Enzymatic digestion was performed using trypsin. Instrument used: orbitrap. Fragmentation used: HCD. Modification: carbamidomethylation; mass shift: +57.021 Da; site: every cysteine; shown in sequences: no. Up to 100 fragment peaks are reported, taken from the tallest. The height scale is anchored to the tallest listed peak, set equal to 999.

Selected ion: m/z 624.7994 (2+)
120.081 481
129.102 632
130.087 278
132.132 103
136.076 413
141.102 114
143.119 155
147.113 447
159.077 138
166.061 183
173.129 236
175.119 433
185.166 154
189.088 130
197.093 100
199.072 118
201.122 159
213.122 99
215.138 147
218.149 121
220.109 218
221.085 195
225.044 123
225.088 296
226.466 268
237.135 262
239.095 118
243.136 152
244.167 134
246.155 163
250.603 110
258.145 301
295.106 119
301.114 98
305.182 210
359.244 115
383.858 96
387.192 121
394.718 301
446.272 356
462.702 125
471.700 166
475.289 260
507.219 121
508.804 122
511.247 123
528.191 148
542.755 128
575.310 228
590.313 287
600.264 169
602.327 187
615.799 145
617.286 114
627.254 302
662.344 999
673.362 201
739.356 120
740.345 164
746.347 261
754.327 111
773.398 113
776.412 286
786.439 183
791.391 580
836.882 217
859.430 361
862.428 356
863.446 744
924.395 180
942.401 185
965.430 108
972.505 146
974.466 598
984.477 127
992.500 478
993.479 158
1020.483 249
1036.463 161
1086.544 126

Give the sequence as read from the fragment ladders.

Precursor at m/z 624.7994 and 2+, hence neutral mass 1247.584 Da.

Reading from the C-terminal end, the y series starts at water plus a proton (19.018):
y1 175.119: +156.101 = R
y2 246.155: +71.036 = A
y3 359.244: +113.089 = L/I
y4 446.272: +87.028 = S
y5 575.310: +129.038 = E
y6 662.344: +87.034 = S
y7 791.391: +129.047 = E
y8 862.428: +71.037 = A
y10 1020.483: +158.055 = a gap that may be A + S, or G + T (this step gives no order)
Mass difference, last y ion to MH+: 228.11 = a gap that may be D + L/I, or E + V, or M + P (this step gives no order)

The steps fix <228.11><158.055>AESESLAR, where a mass stands for residues that they leave open. Mass does not tell L from I, so L stands for either.

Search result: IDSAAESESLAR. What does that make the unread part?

228.11 Da is ID, whose residues add up to 228.111.
158.055 Da is SA, whose residues add up to 158.069.
Calculated mass 1247.599 Da; observed 1247.584 Da.

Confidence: 90%
Assignments: 175.119: y1 | 246.155: y2 | 359.244: y3 | 446.272: y4 | 575.310: y5 | 662.344: y6 | 791.391: y7 | 862.428: y8 | 1020.483: y10 | 387.192: b4 | 201.122: a2 | 615.799: precursor-H2O++